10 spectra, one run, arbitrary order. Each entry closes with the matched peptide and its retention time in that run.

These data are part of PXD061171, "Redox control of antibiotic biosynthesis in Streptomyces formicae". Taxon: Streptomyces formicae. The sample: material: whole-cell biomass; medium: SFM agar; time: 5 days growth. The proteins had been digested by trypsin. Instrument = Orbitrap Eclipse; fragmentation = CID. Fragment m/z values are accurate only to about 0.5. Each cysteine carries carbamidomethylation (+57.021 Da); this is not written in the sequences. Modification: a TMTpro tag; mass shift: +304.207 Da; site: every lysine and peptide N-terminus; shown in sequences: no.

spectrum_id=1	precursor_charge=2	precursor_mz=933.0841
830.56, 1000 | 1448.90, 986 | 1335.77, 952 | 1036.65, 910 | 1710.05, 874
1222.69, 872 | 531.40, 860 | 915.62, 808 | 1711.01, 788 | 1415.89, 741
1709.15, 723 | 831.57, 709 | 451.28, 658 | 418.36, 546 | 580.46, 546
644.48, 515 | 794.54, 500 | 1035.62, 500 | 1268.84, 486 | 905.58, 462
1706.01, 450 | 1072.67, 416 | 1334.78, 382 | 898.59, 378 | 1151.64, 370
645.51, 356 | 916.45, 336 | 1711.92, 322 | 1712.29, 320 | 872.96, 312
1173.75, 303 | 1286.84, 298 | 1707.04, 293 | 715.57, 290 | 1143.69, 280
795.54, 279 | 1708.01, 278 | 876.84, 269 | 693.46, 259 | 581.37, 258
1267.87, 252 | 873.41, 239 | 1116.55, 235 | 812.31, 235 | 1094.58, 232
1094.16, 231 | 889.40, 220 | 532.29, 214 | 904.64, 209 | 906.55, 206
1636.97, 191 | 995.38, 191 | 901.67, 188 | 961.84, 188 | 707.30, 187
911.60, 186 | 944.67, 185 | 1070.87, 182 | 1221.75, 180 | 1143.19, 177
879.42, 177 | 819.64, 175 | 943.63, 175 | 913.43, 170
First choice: LILADLQTIEK
Confidence: 0.99
Annotated peaks:
418.36,b1
451.28,y1
531.40,b2
532.29,b2 iso1
580.46,y2
581.37,y2 iso1
644.48,b3
693.46,y3
715.57,b4
794.54,y4
795.54,y4 iso1
830.56,b5
904.64,y5-H2O
943.63,b6
1035.62,y6
1221.75,y8
1267.87,b9-H2O
1268.84,b9-NH3
1334.78,y9
tR = 97.1 min

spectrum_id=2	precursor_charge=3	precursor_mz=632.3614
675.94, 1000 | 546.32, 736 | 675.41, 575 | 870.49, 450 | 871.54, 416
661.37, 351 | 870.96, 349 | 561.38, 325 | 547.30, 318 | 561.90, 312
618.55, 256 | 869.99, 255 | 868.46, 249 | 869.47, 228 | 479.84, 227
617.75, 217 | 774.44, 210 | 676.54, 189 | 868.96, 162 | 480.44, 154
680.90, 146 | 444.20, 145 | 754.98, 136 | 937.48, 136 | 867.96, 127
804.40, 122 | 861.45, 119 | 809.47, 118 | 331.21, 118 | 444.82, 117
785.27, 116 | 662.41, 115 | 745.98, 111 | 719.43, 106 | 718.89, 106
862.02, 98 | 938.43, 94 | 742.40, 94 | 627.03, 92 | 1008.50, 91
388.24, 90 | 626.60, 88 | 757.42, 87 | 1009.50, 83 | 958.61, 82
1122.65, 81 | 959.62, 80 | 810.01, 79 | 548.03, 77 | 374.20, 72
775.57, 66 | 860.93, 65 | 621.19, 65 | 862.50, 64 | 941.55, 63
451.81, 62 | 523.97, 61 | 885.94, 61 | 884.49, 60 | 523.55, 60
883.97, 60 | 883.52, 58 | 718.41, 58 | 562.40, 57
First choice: RAELLAYLDSAVNR
Confidence: 0.99
Annotated peaks:
331.21,b3^2 or y6^2
388.24,y3
444.20,b5^2
479.84,b6^2
546.32,y5
547.30,y5 iso1
561.38,y10^2 or b7^2
617.75,y11^2 or b8^2
626.60,precursor-H2O^3
661.37,y6 or b3
675.41,b9^2
718.89,b10^2
757.42,b4-NH3 or y7-NH3
774.44,y7 or b4
861.45,b13^2
937.48,y8
938.43,y8 iso1
941.55,b6-NH3
958.61,b6
1008.50,y9
tR = 85.0 min

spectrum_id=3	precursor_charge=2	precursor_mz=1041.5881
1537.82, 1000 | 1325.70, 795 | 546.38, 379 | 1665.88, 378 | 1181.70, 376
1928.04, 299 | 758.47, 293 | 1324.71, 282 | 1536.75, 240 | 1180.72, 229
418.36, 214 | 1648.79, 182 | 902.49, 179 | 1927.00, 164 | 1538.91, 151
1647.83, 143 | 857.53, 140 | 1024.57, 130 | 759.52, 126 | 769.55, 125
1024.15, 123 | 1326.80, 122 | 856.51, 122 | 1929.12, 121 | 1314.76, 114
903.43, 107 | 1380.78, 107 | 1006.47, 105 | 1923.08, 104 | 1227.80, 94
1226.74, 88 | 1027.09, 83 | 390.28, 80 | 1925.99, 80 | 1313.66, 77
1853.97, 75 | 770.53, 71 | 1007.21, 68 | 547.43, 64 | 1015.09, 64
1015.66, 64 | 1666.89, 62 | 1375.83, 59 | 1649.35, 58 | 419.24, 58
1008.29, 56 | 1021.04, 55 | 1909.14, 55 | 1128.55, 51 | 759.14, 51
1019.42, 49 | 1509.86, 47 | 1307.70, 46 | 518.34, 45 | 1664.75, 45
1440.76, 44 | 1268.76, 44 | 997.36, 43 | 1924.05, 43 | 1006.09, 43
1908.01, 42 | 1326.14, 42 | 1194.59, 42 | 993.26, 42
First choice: IQPDGSPQVSPVWVLR
Confidence: 0.99
Annotated peaks:
390.28,a1
418.36,b1
419.24,b1 iso1
518.34,a2
546.38,b2
547.43,b2 iso1
758.47,b4
769.55,y6
770.53,y6 iso1
856.51,y7
902.49,b6
903.43,b6 iso1
1180.72,y10
1226.74,b9
1307.70,y12-NH3
1313.66,b10
1324.71,y12
1509.86,b12
1536.75,y14
1647.83,y15-NH3
1648.79,y15-NH3 iso1
1664.75,y15
1908.01,b15
1909.14,b15 iso1
tR = 87.6 min

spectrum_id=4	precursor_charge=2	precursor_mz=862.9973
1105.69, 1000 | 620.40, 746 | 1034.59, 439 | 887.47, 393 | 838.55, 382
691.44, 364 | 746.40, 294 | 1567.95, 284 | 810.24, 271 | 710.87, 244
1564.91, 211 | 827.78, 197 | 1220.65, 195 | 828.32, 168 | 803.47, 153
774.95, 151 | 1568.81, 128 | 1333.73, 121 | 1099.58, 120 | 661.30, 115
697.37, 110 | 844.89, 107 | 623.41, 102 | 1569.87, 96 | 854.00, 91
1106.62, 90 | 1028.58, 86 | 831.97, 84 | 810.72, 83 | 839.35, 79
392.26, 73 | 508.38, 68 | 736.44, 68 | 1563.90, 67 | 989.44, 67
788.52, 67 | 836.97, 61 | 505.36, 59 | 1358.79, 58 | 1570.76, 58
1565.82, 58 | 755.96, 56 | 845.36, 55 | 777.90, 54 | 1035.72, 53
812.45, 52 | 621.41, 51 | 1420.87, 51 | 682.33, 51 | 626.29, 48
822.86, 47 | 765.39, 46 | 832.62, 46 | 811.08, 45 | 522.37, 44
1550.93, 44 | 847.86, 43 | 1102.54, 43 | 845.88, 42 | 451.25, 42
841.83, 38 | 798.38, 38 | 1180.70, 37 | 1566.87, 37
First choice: SIDAPVPPVVEAAR
Confidence: 0.99
Annotated peaks:
392.26,b1
505.36,b2
620.40,b3
621.41,b3 iso1
626.29,y6-H2O
691.44,b4
788.52,b5
838.55,y8
854.00,precursor-H2O^2
887.47,b6
1034.59,y10
1035.72,y10 iso1
1105.69,y11
1106.62,y11 iso1
1180.70,b9
1220.65,y12
1333.73,y13
1550.93,b13
tR = 72.5 min

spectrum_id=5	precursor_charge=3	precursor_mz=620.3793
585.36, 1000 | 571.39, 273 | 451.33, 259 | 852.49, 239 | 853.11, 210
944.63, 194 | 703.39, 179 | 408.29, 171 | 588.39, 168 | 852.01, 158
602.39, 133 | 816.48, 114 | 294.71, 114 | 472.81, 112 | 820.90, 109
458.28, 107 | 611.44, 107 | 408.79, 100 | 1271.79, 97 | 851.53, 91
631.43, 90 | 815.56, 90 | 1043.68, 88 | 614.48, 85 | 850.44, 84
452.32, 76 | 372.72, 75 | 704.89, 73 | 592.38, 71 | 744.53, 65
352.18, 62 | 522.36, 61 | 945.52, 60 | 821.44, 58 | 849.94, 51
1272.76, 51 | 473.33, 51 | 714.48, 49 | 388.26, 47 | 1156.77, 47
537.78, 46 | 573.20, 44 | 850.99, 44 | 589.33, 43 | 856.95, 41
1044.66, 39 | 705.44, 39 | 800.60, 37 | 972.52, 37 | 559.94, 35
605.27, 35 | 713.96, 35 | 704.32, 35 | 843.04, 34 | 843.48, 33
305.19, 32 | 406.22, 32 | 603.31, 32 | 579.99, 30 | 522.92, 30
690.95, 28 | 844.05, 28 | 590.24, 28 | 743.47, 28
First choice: VLNLAEVIDHK
Confidence: 0.99
Annotated peaks:
294.71,y2^2
352.18,y3^2
408.29,b5^2
451.33,y1
452.32,y1 iso1
458.28,y5^2
472.81,b6^2
522.36,b7^2
571.39,y2-NH3
588.39,y2
589.33,y2 iso1
631.43,b3
703.39,y3
704.32,y3 iso1
704.89,b10^2
744.53,b4
815.56,b5
816.48,y4
944.63,b6
945.52,b6 iso1
1043.68,b7
1156.77,b8
1271.79,b9
1272.76,b9 iso1
tR = 90.3 min

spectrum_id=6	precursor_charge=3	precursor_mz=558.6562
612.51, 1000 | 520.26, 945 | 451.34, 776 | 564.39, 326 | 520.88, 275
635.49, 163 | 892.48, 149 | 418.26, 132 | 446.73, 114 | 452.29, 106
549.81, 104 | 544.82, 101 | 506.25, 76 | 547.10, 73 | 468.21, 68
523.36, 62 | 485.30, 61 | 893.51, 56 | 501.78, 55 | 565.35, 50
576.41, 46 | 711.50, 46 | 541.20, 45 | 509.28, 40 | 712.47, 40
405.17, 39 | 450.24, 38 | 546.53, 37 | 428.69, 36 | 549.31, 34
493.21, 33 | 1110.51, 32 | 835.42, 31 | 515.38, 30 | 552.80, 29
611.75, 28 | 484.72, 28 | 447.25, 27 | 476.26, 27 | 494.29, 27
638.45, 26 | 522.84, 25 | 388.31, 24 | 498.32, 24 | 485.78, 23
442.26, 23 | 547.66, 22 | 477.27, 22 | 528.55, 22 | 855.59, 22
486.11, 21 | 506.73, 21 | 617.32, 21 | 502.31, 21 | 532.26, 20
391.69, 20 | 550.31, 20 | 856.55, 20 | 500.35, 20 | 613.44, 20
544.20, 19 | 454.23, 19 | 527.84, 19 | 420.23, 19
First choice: VADNMGFALK
Confidence: 0.99
Annotated peaks:
418.26,b5^2
446.73,b6^2
451.34,y1
452.29,y1 iso1
520.26,b7^2
564.39,y2
565.35,y2 iso1
612.51,b9^2
635.49,y3
835.42,b5
892.48,b6
893.51,b6 iso1
1110.51,b8
tR = 80.3 min

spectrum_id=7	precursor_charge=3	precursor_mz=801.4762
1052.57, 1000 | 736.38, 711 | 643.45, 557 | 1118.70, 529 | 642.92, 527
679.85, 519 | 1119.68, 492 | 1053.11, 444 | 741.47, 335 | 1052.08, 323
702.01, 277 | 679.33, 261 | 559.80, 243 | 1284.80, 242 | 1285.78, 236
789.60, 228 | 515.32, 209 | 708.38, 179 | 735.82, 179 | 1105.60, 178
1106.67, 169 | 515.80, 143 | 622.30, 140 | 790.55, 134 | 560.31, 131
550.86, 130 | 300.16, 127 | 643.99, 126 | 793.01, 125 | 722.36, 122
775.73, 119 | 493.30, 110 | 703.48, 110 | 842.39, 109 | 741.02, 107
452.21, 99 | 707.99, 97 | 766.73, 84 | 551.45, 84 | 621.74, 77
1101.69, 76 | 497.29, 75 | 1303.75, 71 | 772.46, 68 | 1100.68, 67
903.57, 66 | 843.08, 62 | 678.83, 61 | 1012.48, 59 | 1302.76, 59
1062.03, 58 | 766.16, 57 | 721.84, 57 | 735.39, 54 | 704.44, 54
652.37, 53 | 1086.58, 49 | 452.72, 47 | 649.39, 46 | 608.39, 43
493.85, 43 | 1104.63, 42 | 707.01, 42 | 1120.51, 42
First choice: VIGEVTSGAPSPTLGKPIA
Confidence: 0.99
Annotated peaks:
300.16,y3
550.86,y8^2 or b9-H2O^2
559.80,b9^2
608.39,b10^2
642.92,y10^2
678.83,y11^2
703.48,b4
704.44,b4 iso1
707.01,y12^2
772.46,y5-NH3
789.60,y5
790.55,y5 iso1
903.57,b6
1052.57,b16^2
1118.70,b9
1284.80,y10
1285.78,y10 iso1
1302.76,b11
tR = 82.2 min

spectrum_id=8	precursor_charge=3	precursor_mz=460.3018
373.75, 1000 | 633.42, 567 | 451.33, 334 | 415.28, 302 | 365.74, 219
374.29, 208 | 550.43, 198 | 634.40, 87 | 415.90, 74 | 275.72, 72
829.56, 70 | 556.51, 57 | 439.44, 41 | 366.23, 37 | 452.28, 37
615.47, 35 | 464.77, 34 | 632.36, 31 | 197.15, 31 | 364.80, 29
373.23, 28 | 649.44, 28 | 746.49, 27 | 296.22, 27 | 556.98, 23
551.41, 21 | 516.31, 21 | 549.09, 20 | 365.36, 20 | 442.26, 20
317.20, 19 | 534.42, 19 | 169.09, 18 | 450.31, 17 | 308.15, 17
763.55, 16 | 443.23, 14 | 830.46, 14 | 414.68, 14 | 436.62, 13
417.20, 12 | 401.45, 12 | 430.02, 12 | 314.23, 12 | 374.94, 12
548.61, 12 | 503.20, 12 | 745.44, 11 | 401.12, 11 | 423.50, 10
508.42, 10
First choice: AASVPVVK
Confidence: 0.99
Annotated peaks:
275.72,y2^2
365.74,b5^2
373.75,y4^2
415.28,b6^2
451.33,y1
452.28,y1 iso1
464.77,b7^2
516.31,b3-H2O
550.43,y2
551.41,y2 iso1
615.47,b4-H2O
632.36,y3-NH3
633.42,b4
634.40,b4 iso1
649.44,y3
746.49,y4
829.56,b6
830.46,b6 iso1
tR = 61.3 min

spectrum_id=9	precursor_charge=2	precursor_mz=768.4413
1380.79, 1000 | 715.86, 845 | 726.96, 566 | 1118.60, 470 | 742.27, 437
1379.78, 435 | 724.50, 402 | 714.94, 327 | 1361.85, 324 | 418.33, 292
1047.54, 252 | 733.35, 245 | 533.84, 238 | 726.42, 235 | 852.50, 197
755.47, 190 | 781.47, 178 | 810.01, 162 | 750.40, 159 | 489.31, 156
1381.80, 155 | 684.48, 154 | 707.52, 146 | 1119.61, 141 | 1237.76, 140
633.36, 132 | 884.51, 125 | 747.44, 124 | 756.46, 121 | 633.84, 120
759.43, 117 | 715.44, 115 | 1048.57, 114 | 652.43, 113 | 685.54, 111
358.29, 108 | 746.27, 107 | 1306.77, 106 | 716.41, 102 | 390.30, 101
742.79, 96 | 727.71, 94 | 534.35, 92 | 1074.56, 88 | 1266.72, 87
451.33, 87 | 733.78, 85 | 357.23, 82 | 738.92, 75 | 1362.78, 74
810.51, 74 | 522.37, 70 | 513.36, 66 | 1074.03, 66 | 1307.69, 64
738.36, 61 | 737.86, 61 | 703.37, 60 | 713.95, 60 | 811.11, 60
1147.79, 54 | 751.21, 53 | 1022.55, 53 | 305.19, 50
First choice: LAYEAPVVVDR
Confidence: 0.99
Annotated peaks:
390.30,a1
418.33,b1
489.31,b2
652.43,b3
684.48,y6
738.36,y7-NH3
755.47,y7
756.46,y7 iso1
759.43,precursor-H2O^2
781.47,b4
852.50,b5
884.51,y8
1047.54,y9
1118.60,y10
1119.61,y10 iso1
1147.79,b8
1361.85,b10
1362.78,b10 iso1
tR = 70.8 min

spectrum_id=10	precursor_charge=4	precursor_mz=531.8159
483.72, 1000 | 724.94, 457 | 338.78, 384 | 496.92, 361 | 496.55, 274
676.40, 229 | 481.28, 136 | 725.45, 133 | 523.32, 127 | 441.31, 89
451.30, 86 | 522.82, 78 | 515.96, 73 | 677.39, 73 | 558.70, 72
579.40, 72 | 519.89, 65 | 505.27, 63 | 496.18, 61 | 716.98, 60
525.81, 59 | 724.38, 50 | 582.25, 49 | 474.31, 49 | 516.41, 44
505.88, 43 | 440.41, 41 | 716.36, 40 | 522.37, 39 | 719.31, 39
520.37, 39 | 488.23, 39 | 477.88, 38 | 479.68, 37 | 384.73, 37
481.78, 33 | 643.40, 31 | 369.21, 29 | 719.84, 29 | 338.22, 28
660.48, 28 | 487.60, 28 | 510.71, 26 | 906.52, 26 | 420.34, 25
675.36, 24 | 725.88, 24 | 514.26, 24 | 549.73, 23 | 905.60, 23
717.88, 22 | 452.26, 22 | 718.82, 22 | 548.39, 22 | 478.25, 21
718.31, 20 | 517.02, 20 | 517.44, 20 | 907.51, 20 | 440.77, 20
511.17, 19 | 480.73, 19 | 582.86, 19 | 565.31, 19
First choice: SHKPNFEPGAK
Confidence: 0.98
Annotated peaks:
338.78,y4^2
451.30,y1
452.26,y1 iso1
481.28,b3^2
483.72,b7^3
522.37,y2
579.40,y3
676.40,y4
677.39,y4 iso1
724.94,b7^2
tR = 50.2 min